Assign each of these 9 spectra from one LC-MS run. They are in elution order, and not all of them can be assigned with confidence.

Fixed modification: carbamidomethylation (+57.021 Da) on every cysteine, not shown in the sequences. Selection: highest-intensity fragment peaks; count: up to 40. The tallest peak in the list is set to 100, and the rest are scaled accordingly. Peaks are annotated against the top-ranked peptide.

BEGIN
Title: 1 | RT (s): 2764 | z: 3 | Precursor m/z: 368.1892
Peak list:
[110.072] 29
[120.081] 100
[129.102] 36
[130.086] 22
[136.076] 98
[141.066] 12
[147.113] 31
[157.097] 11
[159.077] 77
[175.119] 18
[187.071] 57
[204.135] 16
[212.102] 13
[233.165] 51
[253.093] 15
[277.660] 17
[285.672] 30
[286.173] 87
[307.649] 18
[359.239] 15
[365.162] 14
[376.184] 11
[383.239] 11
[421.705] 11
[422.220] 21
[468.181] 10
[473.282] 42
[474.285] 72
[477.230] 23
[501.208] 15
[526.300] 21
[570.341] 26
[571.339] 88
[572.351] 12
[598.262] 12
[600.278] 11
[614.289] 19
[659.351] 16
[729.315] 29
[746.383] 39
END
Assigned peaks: 147.113 (y1), 204.135 (y2), 614.289 (b6), 307.649 (b6 2+), 729.315 (b7), 365.162 (b7 2+), 129.102 (y1-H2O), 130.086 (y1-NH3)
What it could be:
1. KGSIN(-nh3)MDGLGK (outside chance)

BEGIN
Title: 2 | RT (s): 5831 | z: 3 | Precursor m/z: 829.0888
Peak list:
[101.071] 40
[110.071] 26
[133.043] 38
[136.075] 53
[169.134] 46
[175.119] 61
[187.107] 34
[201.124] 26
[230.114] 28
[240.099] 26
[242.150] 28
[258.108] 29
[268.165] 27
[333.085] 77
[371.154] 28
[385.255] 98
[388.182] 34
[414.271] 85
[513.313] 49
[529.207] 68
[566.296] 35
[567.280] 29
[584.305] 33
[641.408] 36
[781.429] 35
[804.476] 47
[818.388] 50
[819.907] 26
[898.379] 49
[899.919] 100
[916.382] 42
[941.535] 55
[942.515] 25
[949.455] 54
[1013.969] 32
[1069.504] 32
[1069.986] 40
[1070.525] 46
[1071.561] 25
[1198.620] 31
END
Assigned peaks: 781.429 (y7), 187.107 (b2), 268.165 (b3-H2O), 101.071 (Q immonium), 110.071 (H immonium)
What it could be:
1. VSVTDTGESSSVAEQLIAQHNAIK at M+1 (uncertain)

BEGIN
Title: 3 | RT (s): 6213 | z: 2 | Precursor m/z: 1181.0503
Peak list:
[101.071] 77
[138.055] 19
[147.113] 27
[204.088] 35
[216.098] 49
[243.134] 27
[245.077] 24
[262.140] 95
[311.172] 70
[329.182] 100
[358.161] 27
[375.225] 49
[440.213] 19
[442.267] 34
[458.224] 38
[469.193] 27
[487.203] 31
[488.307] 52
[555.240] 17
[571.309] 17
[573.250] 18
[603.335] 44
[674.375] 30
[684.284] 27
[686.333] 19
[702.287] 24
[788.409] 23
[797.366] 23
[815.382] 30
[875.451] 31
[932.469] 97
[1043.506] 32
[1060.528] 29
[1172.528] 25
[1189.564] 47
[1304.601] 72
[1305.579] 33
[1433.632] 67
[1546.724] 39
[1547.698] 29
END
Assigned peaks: none
What it could be: no confident match

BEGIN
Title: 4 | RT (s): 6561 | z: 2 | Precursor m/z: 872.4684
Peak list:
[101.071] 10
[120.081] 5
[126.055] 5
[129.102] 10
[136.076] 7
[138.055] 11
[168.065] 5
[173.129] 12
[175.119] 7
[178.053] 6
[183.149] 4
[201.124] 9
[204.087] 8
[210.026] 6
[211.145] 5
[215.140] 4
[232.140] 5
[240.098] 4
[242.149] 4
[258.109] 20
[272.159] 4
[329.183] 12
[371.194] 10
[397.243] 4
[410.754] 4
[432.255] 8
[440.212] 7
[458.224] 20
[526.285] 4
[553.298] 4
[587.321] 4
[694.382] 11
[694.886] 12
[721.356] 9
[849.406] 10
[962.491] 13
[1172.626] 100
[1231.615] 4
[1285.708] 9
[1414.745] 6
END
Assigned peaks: 1172.626 (y9), 1285.708 (y10), 1414.745 (y11), 329.183 (b4), 458.224 (b5), 129.102 (y1-H2O), 440.212 (b5-H2O), 553.298 (b6-H2O), 242.149 (IQ internal), 272.159 (IGT internal), 101.071 (Q immonium), 120.081 (F immonium), 136.076 (Y immonium)
What it could be:
1. GIGTELVEFYIQFVK at M+1 (uncertain)

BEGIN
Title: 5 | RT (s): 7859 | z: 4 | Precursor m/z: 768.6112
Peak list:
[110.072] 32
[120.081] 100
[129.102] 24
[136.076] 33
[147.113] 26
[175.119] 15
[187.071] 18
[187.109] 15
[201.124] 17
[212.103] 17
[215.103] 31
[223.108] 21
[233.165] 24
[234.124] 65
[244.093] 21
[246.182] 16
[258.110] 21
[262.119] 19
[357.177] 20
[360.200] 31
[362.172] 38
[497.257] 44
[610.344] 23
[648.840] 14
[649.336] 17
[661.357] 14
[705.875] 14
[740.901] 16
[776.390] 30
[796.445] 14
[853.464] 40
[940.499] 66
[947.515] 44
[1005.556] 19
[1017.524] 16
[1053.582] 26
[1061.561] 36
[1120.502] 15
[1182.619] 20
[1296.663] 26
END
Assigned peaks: 175.119 (y1), 360.200 (y3), 497.257 (y4), 610.344 (y5), 796.445 (y7), 853.464 (y8), 940.499 (y9), 1053.582 (y10), 1182.619 (y11), 1296.663 (y12), 648.840 (y12 2+), 740.901 (y14 2+), 262.119 (b2), 234.124 (a2), 187.071 (AN(deam) internal), 187.109 (SV internal), 201.124 (LS internal), 244.093 (NE internal), 258.110 (GEA internal), 357.177 (INE internal), 110.072 (H immonium), 120.081 (F immonium), 649.336 (y12 2+ M+1)
What it could be:
1. NFGFVHMAN(deam)EGEADAAINELSGSVIHGQR (favoured)
2. NFGFVHMANEGEADAAINELSGSVIHGQR at M+1 (outside chance)
The 1 Da shift has two readings: isotope or deamidation.
Source protein: RRM domain-containing protein (DPMN_101506, A0A9D4LIW2)

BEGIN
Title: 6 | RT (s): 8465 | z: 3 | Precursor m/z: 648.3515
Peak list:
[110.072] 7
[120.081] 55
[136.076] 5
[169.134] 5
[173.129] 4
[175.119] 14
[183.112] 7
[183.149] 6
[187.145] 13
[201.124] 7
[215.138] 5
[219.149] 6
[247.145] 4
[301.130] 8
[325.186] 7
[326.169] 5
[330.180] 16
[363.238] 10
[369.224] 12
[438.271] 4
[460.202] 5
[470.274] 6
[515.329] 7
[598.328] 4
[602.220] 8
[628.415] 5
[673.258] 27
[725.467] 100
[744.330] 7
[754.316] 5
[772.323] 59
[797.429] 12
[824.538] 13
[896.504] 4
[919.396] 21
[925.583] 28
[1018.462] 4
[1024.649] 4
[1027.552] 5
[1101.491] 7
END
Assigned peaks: 175.119 (y1), 515.329 (y4), 628.415 (y5), 725.467 (y6), 363.238 (y6 2+), 824.538 (y7), 925.583 (y8), 1024.649 (y9), 772.323 (b7), 919.396 (b8), 1018.462 (b9), 1101.491 (b10-H2O), 173.129 (VT-CO internal), 183.112 (VT-H2O internal), 201.124 (VT internal), 219.149 (VF-CO internal), 247.145 (VF internal), 325.186 (PLN internal), 438.271 (PLNI internal), 120.081 (F immonium), 136.076 (Y immonium)
What it could be:
1. TYEADAVFVTVPLNILR, carrying a sodium ion in place of a proton (+21.982 Da) at an undetermined site (probable)
Source protein: Amine oxidase domain-containing protein (DPMN_036976, A0A9D4MCL2)

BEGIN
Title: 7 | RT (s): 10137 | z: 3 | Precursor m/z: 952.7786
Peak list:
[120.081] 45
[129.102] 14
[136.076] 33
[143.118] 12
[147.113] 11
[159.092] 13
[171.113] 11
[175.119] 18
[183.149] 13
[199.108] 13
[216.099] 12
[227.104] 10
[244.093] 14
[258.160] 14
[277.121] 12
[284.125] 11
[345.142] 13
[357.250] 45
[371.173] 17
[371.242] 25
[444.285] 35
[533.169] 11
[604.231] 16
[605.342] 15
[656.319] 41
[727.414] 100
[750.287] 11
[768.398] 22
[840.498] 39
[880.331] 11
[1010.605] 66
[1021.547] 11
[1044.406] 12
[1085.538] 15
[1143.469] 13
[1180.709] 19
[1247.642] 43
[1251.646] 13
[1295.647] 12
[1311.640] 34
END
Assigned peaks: 147.113 (y1), 357.250 (y3), 444.285 (y4), 727.414 (y6), 840.498 (y7), 1010.605 (y9), 1180.709 (y11), 216.099 (b2), 345.142 (b3), 1044.406 (b8), 1143.469 (b9), 129.102 (y1-H2O), 604.231 (b5-NH3), 880.331 (b7-NH3), 143.118 (GI-CO internal), 171.113 (GI internal), 244.093 (EN internal), 277.121 (EF internal), 371.173 (PWS internal), 533.169 (CENE internal), 120.081 (F immonium), 159.092 (W immonium)
What it could be:
1. QSEFEEFM(ox)VCENEGIGILPWSPLK at M+1 (probable)
2. QSEFEEFM(ox)VCEN(deam)EGIGILPWSPLK (outside chance)
The 1 Da shift has two readings: isotope or deamidation.
PTMs: oxidation on M8 | Molecular formula: C128H191N29O41S2

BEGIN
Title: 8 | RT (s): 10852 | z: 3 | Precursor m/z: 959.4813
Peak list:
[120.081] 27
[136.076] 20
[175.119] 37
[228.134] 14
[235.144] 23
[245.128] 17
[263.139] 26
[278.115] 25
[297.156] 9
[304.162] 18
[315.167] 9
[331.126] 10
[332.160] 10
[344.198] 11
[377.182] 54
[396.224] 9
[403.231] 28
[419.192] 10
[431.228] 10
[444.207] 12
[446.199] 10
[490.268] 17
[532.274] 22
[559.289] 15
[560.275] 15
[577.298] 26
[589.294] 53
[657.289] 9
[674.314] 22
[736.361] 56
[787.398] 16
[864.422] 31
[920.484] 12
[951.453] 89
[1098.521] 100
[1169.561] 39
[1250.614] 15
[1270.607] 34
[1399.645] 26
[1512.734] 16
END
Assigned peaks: 175.119 (y1), 304.162 (y2), 403.231 (y3), 532.274 (y4), 589.294 (y5), 736.361 (y6), 864.422 (y7), 951.453 (y8), 1098.521 (y9), 1169.561 (y10), 1270.607 (y11), 1399.645 (y12), 1512.734 (y13), 263.139 (b2), 377.182 (b3), 490.268 (b4), 577.298 (b5), 920.484 (b8), 1250.614 (b11), 245.128 (b2-H2O), 559.289 (b5-H2O), 560.275 (b5-NH3), 235.144 (a2), 228.134 (NL internal), 278.115 (YN internal), 297.156 (NLS-H2O internal), 315.167 (NLS internal), 331.126 (SNE internal), 332.160 (SPF internal), 344.198 (PFV internal), 431.228 (SPFV internal), 444.207 (SNEL internal), 674.314 (PFVSNE internal), 120.081 (F immonium), 136.076 (Y immonium)
What it could be:
1. VYNLSPFVSNELLETAFSQFGEVER at M+1 (secure)
PTMs: none | Molecular formula: C131H195N31O42 | Source protein: RRM domain-containing protein (DPMN_046168, A0A9D4D5G6)

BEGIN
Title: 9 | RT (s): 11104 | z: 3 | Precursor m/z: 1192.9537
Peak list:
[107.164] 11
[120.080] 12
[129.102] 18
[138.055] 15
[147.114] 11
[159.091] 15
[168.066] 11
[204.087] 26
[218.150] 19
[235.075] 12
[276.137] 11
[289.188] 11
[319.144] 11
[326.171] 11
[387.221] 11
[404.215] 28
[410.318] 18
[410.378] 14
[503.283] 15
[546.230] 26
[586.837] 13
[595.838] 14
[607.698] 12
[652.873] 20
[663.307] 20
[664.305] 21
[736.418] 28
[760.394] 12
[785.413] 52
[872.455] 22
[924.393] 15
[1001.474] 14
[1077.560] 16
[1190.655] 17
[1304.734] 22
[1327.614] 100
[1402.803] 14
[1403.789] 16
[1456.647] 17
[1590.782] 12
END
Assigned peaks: 147.114 (y1), 218.150 (y2), 289.188 (y3), 404.215 (y4), 503.283 (y5), 785.413 (y8), 872.455 (y9), 1327.614 (y13), 664.305 (y13 2+), 1456.647 (y14), 1077.560 (b9), 1190.655 (b10), 595.838 (b10 2+), 1402.803 (b12), 129.102 (y1-H2O), 586.837 (b10-H2O 2+), 736.418 (b13-H2O 2+), 235.075 (SM(ox) internal), 387.221 (SVIS internal), 159.091 (W immonium)
What it could be:
1. WLPIHTVETIIVSVISM(ox)LAEPN(deam)DQSPANVDAAK at M+1 (uncertain)
2. WLPIHTVETIIVSVISM(ox)LAEPNDQ(deam)SPANVDAAK at M+1 (uncertain)
Source protein: E2 ubiquitin-conjugating enzyme (DPMN_015025, A0A9D4NAT7)

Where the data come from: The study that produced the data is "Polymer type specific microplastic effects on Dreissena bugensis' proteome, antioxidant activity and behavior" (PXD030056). organism=Dreissena rostriformis bugensis. Conditions of this sample: material: digestive gland. Protein cleavage by trypsin. The mass spectrometer was Q Exactive HF-X.